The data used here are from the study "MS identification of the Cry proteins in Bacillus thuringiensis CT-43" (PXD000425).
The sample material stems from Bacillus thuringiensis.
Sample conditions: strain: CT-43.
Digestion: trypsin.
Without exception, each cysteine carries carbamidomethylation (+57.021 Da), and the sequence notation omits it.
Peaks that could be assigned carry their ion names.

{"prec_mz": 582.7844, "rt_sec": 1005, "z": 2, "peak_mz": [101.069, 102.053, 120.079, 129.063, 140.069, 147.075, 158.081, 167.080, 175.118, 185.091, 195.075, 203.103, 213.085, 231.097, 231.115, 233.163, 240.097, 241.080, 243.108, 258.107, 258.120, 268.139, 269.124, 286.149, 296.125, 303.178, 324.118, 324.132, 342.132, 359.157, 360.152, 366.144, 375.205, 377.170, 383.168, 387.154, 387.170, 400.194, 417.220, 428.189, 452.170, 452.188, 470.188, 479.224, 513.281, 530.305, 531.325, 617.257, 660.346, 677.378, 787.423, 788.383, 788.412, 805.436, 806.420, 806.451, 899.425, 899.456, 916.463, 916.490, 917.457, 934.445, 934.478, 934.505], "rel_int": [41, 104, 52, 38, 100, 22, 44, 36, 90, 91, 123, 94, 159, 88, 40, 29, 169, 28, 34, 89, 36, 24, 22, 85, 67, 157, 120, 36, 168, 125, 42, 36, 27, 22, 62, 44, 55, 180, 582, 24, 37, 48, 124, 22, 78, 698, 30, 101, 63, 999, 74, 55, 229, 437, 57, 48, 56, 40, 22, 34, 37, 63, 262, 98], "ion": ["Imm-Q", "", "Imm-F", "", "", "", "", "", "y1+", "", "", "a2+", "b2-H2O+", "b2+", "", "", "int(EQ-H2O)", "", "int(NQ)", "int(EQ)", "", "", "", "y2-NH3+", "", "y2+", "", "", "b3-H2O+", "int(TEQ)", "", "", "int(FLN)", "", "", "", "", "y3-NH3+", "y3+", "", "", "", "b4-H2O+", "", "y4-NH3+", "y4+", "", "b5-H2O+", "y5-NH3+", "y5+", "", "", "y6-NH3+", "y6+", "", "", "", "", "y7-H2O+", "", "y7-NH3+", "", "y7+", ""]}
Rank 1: ETEQFLNQR
Certainty: 99%
PTMs: none | Precursor error: -2.4 ppm | Cleavages seen: 7 of 8